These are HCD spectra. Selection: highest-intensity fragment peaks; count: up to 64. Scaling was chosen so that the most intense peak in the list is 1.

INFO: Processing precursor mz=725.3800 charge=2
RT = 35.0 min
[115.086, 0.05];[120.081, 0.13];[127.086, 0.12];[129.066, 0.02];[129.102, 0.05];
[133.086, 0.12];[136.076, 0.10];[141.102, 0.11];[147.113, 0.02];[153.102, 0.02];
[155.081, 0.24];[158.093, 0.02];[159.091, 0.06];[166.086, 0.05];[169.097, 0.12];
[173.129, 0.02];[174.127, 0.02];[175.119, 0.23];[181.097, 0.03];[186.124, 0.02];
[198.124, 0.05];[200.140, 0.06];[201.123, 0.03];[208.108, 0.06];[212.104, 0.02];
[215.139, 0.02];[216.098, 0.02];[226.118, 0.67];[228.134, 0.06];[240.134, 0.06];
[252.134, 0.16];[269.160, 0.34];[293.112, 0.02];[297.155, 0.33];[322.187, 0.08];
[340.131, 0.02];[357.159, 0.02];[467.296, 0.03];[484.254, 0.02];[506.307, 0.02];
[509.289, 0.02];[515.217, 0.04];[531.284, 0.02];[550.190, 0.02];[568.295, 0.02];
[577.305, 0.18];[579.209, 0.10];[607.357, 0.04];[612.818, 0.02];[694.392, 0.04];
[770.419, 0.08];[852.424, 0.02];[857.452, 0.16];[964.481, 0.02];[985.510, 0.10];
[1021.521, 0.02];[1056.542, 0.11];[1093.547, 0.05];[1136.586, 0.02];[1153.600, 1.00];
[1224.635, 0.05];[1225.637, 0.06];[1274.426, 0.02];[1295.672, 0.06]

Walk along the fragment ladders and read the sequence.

Precursor m/z 725.3800 at 2+ works out to 1448.745 Da neutral mass.

The y series goes from the C-terminus, and its starting value is water plus a proton (19.018):
y1 175.119: +156.101 = R
y2 322.187: +147.068 = F
y4 506.307: +184.120 = a gap, perhaps A + L/I
y5 607.357: +101.050 = T
y6 770.419: +163.062 = Y
y7 857.452: +87.033 = S
y8 985.510: +128.058 = Q
y9 1056.542: +71.032 = A
y10 1153.600: +97.058 = P
y11 1224.635: +71.035 = A
y12 1295.672: +71.037 = A
The last y ion falls 154.08 short of MH+, which corresponds to a gap, perhaps G + P

With a proton (1.007) as the starting point, the b ladder from the N-terminus reads:
b2 155.081: +154.074 = a gap, perhaps G + P
b3 226.118: +71.037 = A
b4 297.155: +71.037 = A

That gives [gap 154.074]AAPAQSYT[gap 184.120]FR; these steps do not settle the rest.

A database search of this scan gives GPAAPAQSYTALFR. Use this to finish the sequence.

154.074 = GP (calculated 154.074)
184.120 = AL (calculated 184.121)
Peptide mass: 1448.741 Da (calculated).

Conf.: very strong, 99%
Explained peaks:
| m/z | ion |
|---|---|
| 120.08 | immonium F |
| 127.09 | a2 |
| 136.08 | immonium Y |
| 141.10 | PA-CO internal |
| 155.08 | b2 |
| 158.09 | y1-NH3 |
| 169.10 | PA internal |
| 175.12 | y1 |
| 198.12 | a3 |
| 208.11 | b3-H2O |
| 216.10 | QS internal |
| 226.12 | b3 |
| 240.13 | PAA internal |
| 269.16 | a4 |
| 297.16 | b4 |
| 322.19 | y2 |
| 484.25 | y8-H2O++ |
| 506.31 | y4 |
| 568.30 | y10-H2O++ |
| 577.31 | y10++ |
| 607.36 | y5 |
| 612.82 | y11++ |
| 770.42 | y6 |
| 857.45 | y7 |
| 985.51 | y8 |
| 1056.54 | y9 |
| 1153.60 | y10 |
| 1224.64 | y11 |
| 1225.64 | y11 isotope |
| 1295.67 | y12 |